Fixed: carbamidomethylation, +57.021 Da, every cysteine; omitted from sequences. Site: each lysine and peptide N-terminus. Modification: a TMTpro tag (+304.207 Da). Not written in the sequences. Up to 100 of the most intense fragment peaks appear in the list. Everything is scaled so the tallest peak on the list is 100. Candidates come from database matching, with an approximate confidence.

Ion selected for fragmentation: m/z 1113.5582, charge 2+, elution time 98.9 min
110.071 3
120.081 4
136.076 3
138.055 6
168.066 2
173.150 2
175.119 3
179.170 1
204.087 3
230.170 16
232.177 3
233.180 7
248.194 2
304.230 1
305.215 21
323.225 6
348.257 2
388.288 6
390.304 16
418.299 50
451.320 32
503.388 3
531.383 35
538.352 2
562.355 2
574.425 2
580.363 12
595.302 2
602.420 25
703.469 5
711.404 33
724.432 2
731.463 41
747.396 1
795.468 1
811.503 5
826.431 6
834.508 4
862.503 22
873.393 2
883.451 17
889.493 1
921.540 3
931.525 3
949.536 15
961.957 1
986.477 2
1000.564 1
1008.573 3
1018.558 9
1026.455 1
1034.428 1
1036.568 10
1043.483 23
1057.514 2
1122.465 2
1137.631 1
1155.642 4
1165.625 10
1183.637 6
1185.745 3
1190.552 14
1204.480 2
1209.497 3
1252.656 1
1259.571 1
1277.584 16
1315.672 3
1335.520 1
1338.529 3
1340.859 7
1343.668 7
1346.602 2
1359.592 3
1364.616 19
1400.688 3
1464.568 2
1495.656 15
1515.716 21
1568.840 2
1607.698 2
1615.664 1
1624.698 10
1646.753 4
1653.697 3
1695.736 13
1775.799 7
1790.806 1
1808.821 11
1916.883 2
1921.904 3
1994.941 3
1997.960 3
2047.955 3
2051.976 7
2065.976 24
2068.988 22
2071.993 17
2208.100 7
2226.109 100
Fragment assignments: y(1)+ = 451.320 | y(2)+ = 580.363 | y(3)+ = 711.404 | y(4)+ = 826.431 | y(5)+ = 883.451 | y(6)+ = 1043.483 | y(7)+ = 1190.552 | y(8)+ = 1277.584 | y(9)+ = 1364.616 | y(10)+ = 1495.656 | y(11)+ = 1624.698 | y(12)+ = 1695.736 | y(13)+ = 1808.821 | b(1)+ = 418.299 | b(2)+ = 531.383 | b(3)+ = 602.420 | b(4)+ = 731.463 | b(5)+ = 862.503 | b(6)+ = 949.536 | b(7)+ = 1036.568 | b(8)+ = 1183.637 | b(9)+ = 1343.668 | b(10)+ = 1400.688 | b(11)+ = 1515.716 | b(12)+ = 1646.753 | b(13)+ = 1775.799 | y(2)-H2O+ = 562.355 | y(6)-NH3+ = 1026.455 | y(8)-H2O+ = 1259.571 | y(9)-H2O+ = 1346.602 | y(13)-H2O+ = 1790.806 | b(6)-H2O+ = 931.525 | b(7)-H2O+ = 1018.558 | b(8)-H2O+ = 1165.625 | a(1)+ = 390.304 | a(2)+ = 503.388 | a(3)+ = 574.425 | a(4)+ = 703.469 | a(5)+ = 834.508 | a(6)+ = 921.540 | a(7)+ = 1008.573 | a(8)+ = 1155.642 | a(9)+ = 1315.672 | prec+ = 2226.109 | imm. F = 120.081 | tag ion = 305.215
Shortlist:
1. LLAEMSSFCGDMEK 99%
Mods: only the fixed ones; Formula: C83[13C]14H158N18[15N]4O30S3; Mass error: -0.4 ppm; Intensity explained: 75%; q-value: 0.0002; Measured neutral mass: 2225.102 Da; Residues the ladder does not order: none

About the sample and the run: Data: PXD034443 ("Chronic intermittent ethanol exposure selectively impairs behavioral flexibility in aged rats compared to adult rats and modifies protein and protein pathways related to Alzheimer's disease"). Source organism: Rattus norvegicus. Recorded for this sample: material: hippocampus; time: young adult (8 weeks old at start); tmt mix: ethanol gavage and water gavage rats; fraction: 6. The digest was prepared with trypsin. Instrument = Q Exactive HF.